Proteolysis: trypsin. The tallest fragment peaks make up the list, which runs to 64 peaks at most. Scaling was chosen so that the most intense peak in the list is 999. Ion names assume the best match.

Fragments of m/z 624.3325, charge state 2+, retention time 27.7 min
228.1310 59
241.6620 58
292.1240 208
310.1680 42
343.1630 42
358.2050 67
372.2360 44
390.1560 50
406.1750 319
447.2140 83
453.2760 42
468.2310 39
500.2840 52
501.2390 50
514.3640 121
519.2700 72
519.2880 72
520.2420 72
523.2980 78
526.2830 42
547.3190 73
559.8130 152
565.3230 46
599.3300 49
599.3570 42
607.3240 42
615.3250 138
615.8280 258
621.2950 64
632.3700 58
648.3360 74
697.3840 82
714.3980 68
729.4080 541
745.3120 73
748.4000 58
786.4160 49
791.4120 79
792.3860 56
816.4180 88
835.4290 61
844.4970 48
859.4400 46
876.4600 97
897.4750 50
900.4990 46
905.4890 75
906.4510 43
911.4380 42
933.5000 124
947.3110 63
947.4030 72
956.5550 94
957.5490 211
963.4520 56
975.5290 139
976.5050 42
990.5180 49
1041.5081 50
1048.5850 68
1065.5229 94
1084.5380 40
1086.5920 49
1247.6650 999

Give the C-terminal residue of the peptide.
Lysine, i.e. K.

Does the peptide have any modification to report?
Nope.

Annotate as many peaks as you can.
  632.3700 y6
  729.4080 y7 +P
  956.5550 y9 +NL
  292.1240 b2 +YQ
  406.1750 b3 +N
  816.4180 b7
  501.2390 b4-H2O
  1084.5380 b10-NH3
  615.3250 p-H2O 2+
  615.8280 p-NH3 2+
  1247.6650 p
  526.2830 int(PSLDL)

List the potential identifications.
YQNLPSLDLGK
Confidence in the match: probable

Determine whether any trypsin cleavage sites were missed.
None were missed.

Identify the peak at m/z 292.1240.
Identity of m/z 292.1240: b2 - the first 2 residues (YQ), charge 1+.

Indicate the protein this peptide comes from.
Protein argonaute 2 (LOC104231256, A0A1U7WV82, Nicotiana sylvestris), residues 549 to 559; the same sequence is also encoded elsewhere (other genes: 2).